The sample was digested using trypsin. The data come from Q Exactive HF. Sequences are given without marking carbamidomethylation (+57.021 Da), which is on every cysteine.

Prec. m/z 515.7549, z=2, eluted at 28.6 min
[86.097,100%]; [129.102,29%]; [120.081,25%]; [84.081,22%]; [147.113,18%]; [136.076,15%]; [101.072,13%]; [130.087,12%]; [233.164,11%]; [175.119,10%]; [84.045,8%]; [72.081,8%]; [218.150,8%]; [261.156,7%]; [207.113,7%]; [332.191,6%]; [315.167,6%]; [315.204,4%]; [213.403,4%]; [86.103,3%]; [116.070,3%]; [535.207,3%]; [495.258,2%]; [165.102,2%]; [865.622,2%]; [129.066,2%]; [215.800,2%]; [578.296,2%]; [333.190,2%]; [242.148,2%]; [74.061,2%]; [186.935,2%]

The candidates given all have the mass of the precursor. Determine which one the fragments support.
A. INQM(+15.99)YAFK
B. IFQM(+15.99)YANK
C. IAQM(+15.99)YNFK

Answer: B (IFQM(+15.99)YANK).

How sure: secure
Peak labels: 147.113 y1, 332.191 y3, 495.258 y4, 261.156 b2, 129.102 y1-H2O, 130.087 y1-NH3, 315.167 y3-NH3, 578.296 y5-CH4SO, 233.164 a2, 84.045 imm. Q-NH3, 84.081 imm. K-NH3, 86.097 imm. L/I, 101.072 imm. Q, 120.081 imm. F, 136.076 imm. Y